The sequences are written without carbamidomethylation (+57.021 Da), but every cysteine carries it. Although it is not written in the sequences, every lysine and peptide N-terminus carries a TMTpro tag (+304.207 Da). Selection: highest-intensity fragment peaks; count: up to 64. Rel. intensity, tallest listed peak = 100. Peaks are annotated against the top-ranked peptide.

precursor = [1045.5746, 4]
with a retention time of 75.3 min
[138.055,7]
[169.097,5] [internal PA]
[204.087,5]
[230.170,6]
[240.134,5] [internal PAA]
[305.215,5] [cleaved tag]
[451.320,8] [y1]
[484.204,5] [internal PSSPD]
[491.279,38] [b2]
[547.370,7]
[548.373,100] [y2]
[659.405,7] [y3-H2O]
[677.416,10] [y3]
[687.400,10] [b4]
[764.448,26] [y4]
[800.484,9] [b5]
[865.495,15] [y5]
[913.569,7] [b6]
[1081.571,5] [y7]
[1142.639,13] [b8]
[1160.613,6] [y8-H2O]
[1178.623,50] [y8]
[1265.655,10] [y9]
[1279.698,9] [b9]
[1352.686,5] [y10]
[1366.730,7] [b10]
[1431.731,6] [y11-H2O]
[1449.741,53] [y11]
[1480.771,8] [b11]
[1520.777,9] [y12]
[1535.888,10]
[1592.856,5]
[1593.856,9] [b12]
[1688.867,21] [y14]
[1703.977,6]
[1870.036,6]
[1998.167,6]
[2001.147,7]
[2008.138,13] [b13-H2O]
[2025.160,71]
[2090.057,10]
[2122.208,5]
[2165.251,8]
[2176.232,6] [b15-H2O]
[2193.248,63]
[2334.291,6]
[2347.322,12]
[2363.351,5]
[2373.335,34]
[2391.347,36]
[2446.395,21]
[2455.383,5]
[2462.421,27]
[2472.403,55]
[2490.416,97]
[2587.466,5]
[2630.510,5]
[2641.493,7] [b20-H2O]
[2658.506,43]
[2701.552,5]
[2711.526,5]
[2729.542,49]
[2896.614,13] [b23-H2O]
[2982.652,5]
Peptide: ADPVLLNN[+0.9840]HSNLKPAPTVPAAPSSPDTTSEPK
Reliability: uncertain
Lower-ranked matches: ADPVLLN[+0.9840]NHSNLKPAPTVPAAPSSPDTTSEPK - uncertain
Protein: Cell cycle exit and neuronal differentiation protein 1 (Cend1, Q5FVI4)
Protein positions: 67-98
Species: Rattus norvegicus
Precursor neutral mass: 4178.269 Da

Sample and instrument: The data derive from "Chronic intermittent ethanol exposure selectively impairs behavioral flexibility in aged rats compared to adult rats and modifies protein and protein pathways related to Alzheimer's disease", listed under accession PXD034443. Organism of origin: Rattus norvegicus. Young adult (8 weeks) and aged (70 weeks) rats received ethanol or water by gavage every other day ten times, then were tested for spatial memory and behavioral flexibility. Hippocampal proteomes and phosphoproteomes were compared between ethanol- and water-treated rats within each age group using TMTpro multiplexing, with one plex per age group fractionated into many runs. Sample conditions: material: hippocampus; time: young adult (8 weeks old at start); tmt mix: ethanol gavage and water gavage rats; fraction: 2. Digest: trypsin. MS used: Q Exactive HF.